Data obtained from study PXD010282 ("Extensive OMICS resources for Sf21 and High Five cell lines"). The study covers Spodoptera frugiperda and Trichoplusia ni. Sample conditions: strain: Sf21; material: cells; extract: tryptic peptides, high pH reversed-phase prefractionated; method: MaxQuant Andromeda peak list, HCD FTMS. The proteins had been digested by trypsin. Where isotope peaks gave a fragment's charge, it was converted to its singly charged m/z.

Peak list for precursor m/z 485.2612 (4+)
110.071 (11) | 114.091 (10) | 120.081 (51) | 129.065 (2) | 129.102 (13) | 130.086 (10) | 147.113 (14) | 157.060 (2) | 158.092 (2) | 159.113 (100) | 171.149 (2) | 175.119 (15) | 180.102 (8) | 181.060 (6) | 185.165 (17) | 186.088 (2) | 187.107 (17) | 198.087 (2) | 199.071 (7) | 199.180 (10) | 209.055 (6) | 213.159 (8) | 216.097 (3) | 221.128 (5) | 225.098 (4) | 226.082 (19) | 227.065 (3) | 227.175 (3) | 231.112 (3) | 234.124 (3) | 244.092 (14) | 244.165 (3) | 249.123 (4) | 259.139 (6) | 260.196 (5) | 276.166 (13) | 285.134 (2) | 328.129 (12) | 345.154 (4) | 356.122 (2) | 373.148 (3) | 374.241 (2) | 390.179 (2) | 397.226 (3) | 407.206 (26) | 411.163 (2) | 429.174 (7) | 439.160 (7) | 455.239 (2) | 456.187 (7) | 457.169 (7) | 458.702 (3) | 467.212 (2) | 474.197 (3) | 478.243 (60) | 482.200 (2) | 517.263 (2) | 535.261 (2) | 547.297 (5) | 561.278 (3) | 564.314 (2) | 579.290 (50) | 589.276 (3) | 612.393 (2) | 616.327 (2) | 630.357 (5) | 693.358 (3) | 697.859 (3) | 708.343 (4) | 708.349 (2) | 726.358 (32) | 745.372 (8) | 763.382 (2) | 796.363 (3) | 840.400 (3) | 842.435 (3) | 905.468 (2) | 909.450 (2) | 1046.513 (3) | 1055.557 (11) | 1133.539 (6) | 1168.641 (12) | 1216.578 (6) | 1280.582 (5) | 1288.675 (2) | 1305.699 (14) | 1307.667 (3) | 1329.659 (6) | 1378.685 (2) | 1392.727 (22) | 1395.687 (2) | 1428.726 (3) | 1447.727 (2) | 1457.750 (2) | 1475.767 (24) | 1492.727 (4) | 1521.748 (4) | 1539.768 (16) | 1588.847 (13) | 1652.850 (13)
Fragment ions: 147.113 = y1, 260.196 = y2, 374.241 = y3, 630.357 = y6, 842.435 = y8, 1055.557 = y10, 1168.641 = y11, 1305.699 = y12, 1392.727 = y13, 1539.768 = y14, 1652.850 = y15, 187.107 = b2, 129.102 = y1-H2O, 130.086 = y1-NH3, 1288.675 = y12-NH3, 1475.767 = y14-CH4SO, 1521.748 = y14-H2O, 1588.847 = y15-CH4SO, 159.113 = a2, 110.071 = imm(H)
Putative IDs:
  SVVLM(+15.99)SHLGRPDGQANLK (prob. 99%)
Modifications: oxidation on M5 | Intensity explained: 35% | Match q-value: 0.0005 | Measured neutral mass: 1937.016 Da | Order taken from the database: S1-V2, G9-R10, P11-D12, G13-A15